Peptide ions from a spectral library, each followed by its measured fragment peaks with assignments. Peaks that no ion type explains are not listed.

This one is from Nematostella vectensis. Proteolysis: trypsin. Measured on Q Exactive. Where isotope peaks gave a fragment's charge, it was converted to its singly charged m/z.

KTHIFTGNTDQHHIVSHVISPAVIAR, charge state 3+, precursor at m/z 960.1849
349.194	3	b3-H2O
352.197	4	internal THI
480.289	9	b4
626.399	4	y6
713.428	10	y7
826.508	18	y8
873.984	3	y16-NH3²⁺
925.580	11	y9
954.519	4	prec-NH3³⁺
1062.625	11	y10
1076.060	3	y20²⁺
1083.555	4	b19²⁺
1115.546	3	b10
1126.585	9	y21²⁺
1149.662	22	y11
1200.144	19	y22²⁺
1248.730	25	y12
1361.821	5	y13
2512.339	18	y23
2878.532	100	prec
Estimated confidence: confident